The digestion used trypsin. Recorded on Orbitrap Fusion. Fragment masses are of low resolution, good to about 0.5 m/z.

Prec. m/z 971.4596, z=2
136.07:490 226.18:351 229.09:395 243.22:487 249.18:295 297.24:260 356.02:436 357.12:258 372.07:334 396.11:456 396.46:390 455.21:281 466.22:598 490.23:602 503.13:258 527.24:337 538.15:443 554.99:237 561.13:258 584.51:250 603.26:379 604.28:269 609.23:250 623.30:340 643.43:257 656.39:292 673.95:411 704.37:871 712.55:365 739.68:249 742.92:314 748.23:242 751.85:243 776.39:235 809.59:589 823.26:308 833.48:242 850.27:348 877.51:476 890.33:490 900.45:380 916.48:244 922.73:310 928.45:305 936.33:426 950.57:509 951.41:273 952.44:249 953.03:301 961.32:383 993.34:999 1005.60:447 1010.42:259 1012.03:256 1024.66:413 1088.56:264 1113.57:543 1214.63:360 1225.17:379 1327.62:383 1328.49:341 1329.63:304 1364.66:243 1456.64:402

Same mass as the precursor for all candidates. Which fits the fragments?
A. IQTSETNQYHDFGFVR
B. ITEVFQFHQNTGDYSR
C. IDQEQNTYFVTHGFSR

The answer is C. b and y ions matched in the spectrum: 2 for A, 1 for B and 10 for C.

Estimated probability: 99%
Explained peaks:
136.07: imm Y
229.09: b(2)
357.12: b(3)
466.22: y(4)
603.26: y(5)
704.37: y(6)
950.57: y(8)
951.41: y(8) isotope
1113.57: y(9)
1214.63: y(10)
1456.64: y(12)